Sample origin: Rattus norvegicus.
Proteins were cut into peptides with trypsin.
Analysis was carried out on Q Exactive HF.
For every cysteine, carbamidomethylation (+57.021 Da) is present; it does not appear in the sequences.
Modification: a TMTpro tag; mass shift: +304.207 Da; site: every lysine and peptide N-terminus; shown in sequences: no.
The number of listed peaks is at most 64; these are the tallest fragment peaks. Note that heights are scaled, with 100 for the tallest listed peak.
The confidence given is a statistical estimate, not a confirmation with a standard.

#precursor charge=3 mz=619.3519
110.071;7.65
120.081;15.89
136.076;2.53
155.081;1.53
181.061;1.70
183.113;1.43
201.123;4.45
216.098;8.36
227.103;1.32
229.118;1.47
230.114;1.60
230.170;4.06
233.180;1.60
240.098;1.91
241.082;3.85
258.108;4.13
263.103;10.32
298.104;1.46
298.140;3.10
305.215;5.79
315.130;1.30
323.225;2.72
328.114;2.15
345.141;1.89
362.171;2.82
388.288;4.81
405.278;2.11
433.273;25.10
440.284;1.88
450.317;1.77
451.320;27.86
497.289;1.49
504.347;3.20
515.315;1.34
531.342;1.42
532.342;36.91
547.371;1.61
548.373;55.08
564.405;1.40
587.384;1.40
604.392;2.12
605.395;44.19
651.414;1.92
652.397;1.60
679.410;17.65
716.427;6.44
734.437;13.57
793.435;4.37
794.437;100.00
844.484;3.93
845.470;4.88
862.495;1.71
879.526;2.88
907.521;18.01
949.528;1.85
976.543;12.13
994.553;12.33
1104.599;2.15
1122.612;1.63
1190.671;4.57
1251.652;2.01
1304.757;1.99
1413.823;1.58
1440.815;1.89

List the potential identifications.
1. QVFDLSQEGPK	0.99

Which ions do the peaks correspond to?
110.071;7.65 [?]
120.081;15.89 [imm F]
136.076;2.53 [?]
155.081;1.53 [int GP]
181.061;1.70 [?]
183.113;1.43 [int LS-H2O]
201.123;4.45 [int LS]
216.098;8.36 [int SQ]
227.103;1.32 [?]
229.118;1.47 [int DL]
230.114;1.60 [int QE-CO]
230.170;4.06 [?]
233.180;1.60 [?]
240.098;1.91 [int QE-H2O]
241.082;3.85 [?]
258.108;4.13 [int QE]
263.103;10.32 [int FD]
298.104;1.46 [?]
298.140;3.10 [?]
305.215;5.79 [whole tag]
315.130;1.30 [int QEG]
323.225;2.72 [?]
328.114;2.15 [?]
345.141;1.89 [int SQE]
362.171;2.82 [int VFD]
388.288;4.81 [?]
405.278;2.11 [a1]
433.273;25.10 [b1]
440.284;1.88 [?]
450.317;1.77 [?]
451.320;27.86 [y1]
497.289;1.49 [?]
504.347;3.20 [a2]
515.315;1.34 [b2-NH3]
531.342;1.42 [y2-NH3]
532.342;36.91 [b2]
547.371;1.61 [?]
548.373;55.08 [y2]
564.405;1.40 [?]
587.384;1.40 [y3-H2O]
604.392;2.12 [?]
605.395;44.19 [y3]
651.414;1.92 [a3]
652.397;1.60 [?]
679.410;17.65 [b3]
716.427;6.44 [y4-H2O]
734.437;13.57 [y4]
793.435;4.37 [?]
794.437;100.00 [b4]
844.484;3.93 [y5-H2O]
845.470;4.88 [y5-NH3]
862.495;1.71 [y5]
879.526;2.88 [a5]
907.521;18.01 [b5]
949.528;1.85 [y6]
976.543;12.13 [b6-H2O]
994.553;12.33 [b6]
1104.599;2.15 [b7-H2O]
1122.612;1.63 [b7]
1190.671;4.57 [?]
1251.652;2.01 [b8]
1304.757;1.99 [?]
1413.823;1.58 [?]
1440.815;1.89 [?]

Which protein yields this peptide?
Diacylglycerol kinase iota (Dgki, F1MAB7), residues 400 to 410; the same sequence is also encoded elsewhere (other genes: 1).

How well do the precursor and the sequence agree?
The mass error is +0.1 ppm, as the calculated m/z is 619.3518.

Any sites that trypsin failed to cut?
Zero.

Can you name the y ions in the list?
y1, y2, y3, y4, y5 and y6.